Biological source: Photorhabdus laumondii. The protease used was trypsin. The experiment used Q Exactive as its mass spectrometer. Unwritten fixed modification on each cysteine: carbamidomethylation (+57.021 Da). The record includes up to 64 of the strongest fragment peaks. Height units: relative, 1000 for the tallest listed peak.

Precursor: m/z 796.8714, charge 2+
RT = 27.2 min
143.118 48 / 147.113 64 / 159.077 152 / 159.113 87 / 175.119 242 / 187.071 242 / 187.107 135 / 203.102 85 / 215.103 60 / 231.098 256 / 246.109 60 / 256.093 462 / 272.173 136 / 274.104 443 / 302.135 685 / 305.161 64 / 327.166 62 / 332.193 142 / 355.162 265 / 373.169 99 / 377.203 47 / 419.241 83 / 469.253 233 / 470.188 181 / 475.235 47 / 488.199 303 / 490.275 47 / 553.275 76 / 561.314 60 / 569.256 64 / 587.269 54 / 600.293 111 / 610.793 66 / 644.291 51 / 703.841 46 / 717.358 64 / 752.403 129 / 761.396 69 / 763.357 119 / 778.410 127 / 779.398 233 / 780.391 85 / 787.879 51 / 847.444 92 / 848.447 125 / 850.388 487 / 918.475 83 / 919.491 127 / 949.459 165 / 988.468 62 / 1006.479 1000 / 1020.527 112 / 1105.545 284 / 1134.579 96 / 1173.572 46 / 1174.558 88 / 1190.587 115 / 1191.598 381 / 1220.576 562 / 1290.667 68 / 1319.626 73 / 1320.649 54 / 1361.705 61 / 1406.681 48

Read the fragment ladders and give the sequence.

The precursor at m/z 796.8714, charge 2+, has a neutral mass of 1591.728 Da.

Reading the y ions from the C-terminus, with water plus a proton (19.018) as the start:
y1 147.113: +128.095 = K
y3 332.193: +185.080 = a gap that may be A + N, or G + Q (this step gives no order)
y4 469.253: +137.060 = H
y5 600.293: +131.040 = M
y6 763.357: +163.064 = Y
y7 850.388: +87.031 = S
y8 949.459: +99.071 = V
y9 1006.479: +57.020 = G
y10 1105.545: +99.066 = V
y11 1220.576: +115.031 = D
y13 1406.681: +186.105 = a gap that may be S + V (this step gives no order)
Spacing between the final y ion and MH+: 186.05 = a gap that may be A + D, or E + G (this step gives no order)

From a start of one proton (1.007), the b ions read from the N-terminal end:
b? 187.071: +186.064 = a gap that may be W, or A + D, or E + G (this step gives no order)
b? 274.104: +87.033 = S
b? 373.169: +99.065 = V
b? 488.199: +115.030 = D
b? 587.269: +99.070 = V
b? 644.291: +57.022 = G

Putting the steps together: <gap 186.064>SVDVGVSYMH<gap 185.080>K. This is not a full sequence.

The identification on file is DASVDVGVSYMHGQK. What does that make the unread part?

186.064 Da is DA, whose residues add up to 186.064.
185.080 Da is GQ, whose residues add up to 185.080.
Whole peptide: calculated 1591.730 Da, measured 1591.728.

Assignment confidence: very high, 99%
Peak assignments: y1+ at 147.113 | y3+ at 332.193 | y4+ at 469.253 | y5+ at 600.293 | y6+ at 763.357 | y7+ at 850.388 | y8+ at 949.459 | y8++ at 475.235 | y9+ at 1006.479 | y10+ at 1105.545 | y10++ at 553.275 | y11+ at 1220.576 | y11++ at 610.793 | y13+ at 1406.681 | y13++ at 703.841 | b2+ at 187.071 | b3+ at 274.104 | b4+ at 373.169 | b5+ at 488.199 | b6+ at 587.269 | b7+ at 644.291 | y9-H2O+ at 988.468 | b3-H2O+ at 256.093 | b4-H2O+ at 355.162 | b5-H2O+ at 470.188 | b6-H2O+ at 569.256 | a2+ at 159.077 | a3+ at 246.109 | int SV-CO at 159.113 | int SV at 187.107 | int VD at 215.103
Likely co-fragmented peptide: TEAVGNTASQAAAFPR (2+), giving y1+ at 175.119 | b2+ at 231.098 | y2+ at 272.173 | b3+ at 302.135 | y3+ at 419.241 | y4+ at 490.275 | y5+ at 561.314 | y8+ at 847.444 | y9+ at 918.475 | y12+ at 1190.587 | b14+ at 1319.626